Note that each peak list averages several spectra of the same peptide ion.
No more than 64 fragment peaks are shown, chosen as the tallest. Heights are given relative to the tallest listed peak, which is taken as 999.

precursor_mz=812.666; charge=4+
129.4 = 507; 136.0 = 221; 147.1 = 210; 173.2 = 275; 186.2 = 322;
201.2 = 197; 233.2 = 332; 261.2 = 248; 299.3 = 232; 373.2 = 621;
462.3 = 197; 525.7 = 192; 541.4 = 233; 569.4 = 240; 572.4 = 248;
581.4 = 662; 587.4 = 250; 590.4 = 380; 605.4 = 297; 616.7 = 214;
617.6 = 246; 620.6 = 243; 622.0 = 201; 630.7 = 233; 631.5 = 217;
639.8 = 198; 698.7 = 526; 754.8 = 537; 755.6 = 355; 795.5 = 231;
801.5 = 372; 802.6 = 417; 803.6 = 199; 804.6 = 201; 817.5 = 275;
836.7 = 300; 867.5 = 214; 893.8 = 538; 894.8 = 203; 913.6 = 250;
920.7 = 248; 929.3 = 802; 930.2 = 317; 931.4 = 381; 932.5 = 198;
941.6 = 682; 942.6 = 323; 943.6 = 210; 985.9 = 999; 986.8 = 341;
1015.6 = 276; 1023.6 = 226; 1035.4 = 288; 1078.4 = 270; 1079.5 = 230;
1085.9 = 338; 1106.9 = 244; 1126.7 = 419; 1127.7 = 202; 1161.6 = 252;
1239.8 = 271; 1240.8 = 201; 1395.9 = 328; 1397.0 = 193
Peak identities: y1 +K = 147.1 | y3 +PE = 373.2 | y8 = 941.6 | y10 +GK = 1126.7 | y11 +L = 1239.8 | y11^2 = 620.6 | y13 +GV = 1395.9 | y13^2 = 698.7 | y15^2 +YI = 836.7 | y16^2 +N = 893.8 | y17^2 +A = 929.3 | y18^2 +L = 985.9 | y19^2 +V = 1035.4 | y20^2 +T = 1085.9 | b5 = 605.4 | b7 +PD = 817.5 | b9 +GG = 931.4 | b10 +F = 1078.4 | b11^2 +T = 590.4 | b12^2 +V = 639.8 | b5-18 = 587.4 | b11-18 = 1161.6 | a4 = 462.3 | Y immonium = 136.0 | b9+i = 932.5 | y8+i = 942.6 | b10+i = 1079.5 | y10+i = 1127.7 | y11+i = 1240.8 | y13+i = 1397.0
Leading candidate: EM[Oxidation]RGDPDGGFTVLANYIGVLGKPQNTKPEK
Match probability: 99%
Lower-ranked matches: none found
Modifications: oxidation on M2
Molecular formula: C142H227N39O46S

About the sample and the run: In terms of species, the sample is from Zea mays. Frag. method: HCD. Expect fragment mass errors of up to 0.5 m/z.